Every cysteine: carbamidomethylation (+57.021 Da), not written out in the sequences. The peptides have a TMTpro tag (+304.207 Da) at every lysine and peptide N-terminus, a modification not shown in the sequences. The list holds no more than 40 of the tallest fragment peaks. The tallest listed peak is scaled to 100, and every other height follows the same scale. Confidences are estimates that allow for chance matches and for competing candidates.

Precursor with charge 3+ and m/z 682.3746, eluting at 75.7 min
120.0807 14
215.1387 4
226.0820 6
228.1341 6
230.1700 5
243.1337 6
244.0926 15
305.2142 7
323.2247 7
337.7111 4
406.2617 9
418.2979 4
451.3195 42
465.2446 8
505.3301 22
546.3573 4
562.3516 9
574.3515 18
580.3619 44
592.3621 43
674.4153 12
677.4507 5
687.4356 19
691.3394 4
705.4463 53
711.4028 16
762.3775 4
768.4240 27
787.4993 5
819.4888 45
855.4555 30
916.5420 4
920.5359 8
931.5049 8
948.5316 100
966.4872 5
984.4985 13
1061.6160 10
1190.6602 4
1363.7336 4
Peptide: TVSLNELESGMEK
Confidence in the match: high
Modifications: only the fixed ones; Calculated monoisotopic mass: 2044.1008 Da; Mass error: +0.6 ppm; Matched intensity: 88%; Cleavages seen: 12 of 12; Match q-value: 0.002; From protein: Oxysterol-binding protein (Osbpl2, A6KMB6); Measured neutral mass: 2044.102 Da; Specificity: one end was not made by the enzyme
Peak labels:
451.3195	y1
580.3619	y2
711.4028	y3
768.4240	y4
855.4555	y5
984.4985	y6
406.2617	b1
505.3301	b2
592.3621	b3
705.4463	b4
819.4888	b5
948.5316	b6
1061.6160	b7
1190.6602	b8
562.3516	y2-H2O
966.4872	y6-H2O
762.3775	y11-NH3++
574.3515	b3-H2O
687.4356	b4-H2O
931.5049	b6-NH3
677.4507	a4
920.5359	a6
215.1387	internal EL-CO
226.0820	internal NE-H2O
228.1341	internal LN
243.1337	internal EL
244.0926	internal NE
305.2142	whole tag

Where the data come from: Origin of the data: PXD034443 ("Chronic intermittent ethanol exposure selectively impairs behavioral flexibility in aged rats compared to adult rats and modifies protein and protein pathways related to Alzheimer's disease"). The sample is from Rattus norvegicus. Conditions of this sample: material: hippocampus; time: aged (70 weeks old at start); tmt mix: ethanol gavage and water gavage rats; fraction: 22. The enzyme used for digestion was trypsin. Data acquired on Q Exactive HF.